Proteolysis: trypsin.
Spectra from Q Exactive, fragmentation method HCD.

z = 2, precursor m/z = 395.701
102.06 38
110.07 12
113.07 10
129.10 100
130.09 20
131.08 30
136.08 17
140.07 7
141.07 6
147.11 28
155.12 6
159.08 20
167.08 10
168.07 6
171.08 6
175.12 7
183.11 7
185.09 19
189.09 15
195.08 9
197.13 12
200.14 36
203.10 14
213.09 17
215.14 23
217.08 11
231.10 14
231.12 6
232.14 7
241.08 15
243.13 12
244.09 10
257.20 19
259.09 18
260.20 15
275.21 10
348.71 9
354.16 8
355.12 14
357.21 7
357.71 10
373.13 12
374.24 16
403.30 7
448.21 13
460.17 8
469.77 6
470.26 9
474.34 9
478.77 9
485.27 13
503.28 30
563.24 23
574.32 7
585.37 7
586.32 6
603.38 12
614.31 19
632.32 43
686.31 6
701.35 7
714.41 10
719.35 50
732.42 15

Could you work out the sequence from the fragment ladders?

The precursor's neutral mass is 789.387 Da, given m/z 395.701 and charge 2+.

The y series goes from the C-terminus, and its starting value is water plus a proton (19.018):
y1 147.11: +128.09 = K
y2 260.20: +113.09 = L/I
y3 374.24: +114.04 = N
y4 503.28: +129.04 = E
y5 632.32: +129.04 = E
y6 719.35: +87.03 = S
Step from the last y ion to MH+: 71.04 = A

Result: ASEENLK, 789.387 Da (calculated). These steps cannot tell L from I.

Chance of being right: 99%
Assignments:
mz,ion
102.06,imm E
129.10,y1-18
130.09,y1-17
131.08,a2
141.07,b2-18
147.11,y1
159.08,b2
260.20,y2
355.12,internal EEN-18
357.21,y3-17
373.13,internal EEN
374.24,y3
460.17,internal SEEN
485.27,y4-18
503.28,y4
614.31,y5-18
632.32,y5
701.35,y6-18
719.35,y6